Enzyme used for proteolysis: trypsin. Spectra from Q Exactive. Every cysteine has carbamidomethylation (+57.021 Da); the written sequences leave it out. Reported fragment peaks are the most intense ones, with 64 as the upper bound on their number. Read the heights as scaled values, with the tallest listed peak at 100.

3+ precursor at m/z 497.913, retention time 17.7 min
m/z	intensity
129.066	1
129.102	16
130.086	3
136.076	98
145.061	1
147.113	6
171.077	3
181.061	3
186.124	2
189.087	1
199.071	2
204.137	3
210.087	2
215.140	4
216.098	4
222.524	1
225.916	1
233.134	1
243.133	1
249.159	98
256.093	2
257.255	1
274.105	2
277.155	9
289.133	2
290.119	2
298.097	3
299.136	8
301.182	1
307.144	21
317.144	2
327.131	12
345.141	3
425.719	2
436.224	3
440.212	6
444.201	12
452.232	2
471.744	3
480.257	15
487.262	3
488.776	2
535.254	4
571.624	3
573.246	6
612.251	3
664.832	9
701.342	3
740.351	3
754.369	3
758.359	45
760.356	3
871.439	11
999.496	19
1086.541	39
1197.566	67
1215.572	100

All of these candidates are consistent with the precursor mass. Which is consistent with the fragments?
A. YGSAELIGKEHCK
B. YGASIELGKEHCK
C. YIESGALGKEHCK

The answer is C.

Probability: 0.99
Peak labels: {"y1": 147.113, "y2": 307.144, "y3": 444.201, "y4": 573.246, "y5": 701.342, "y6": 758.359, "y7": 871.439, "y7^2": 436.224, "y8^2": 471.744, "y9": 999.496, "y10": 1086.541, "y11": 1215.572, "y12^2": 664.832, "b2": 277.155, "y1-H2O": 129.102, "y1-NH3": 130.086, "y2-H2O": 289.133, "y2-NH3": 290.119, "y6-H2O": 740.351, "y10-NH3^2": 535.254, "y11-H2O": 1197.566, "a2": 249.159, "int(GA)": 129.066, "int(SG)": 145.061, "int(GK)": 186.124, "int(IE-CO)": 215.140, "int(SGA)": 216.098, "int(IE)": 243.133, "int(ESG-H2O)": 256.093, "int(ESG)": 274.105, "int(HC)": 298.097, "int(ESGA)": 345.141, "imm(Y)": 136.076}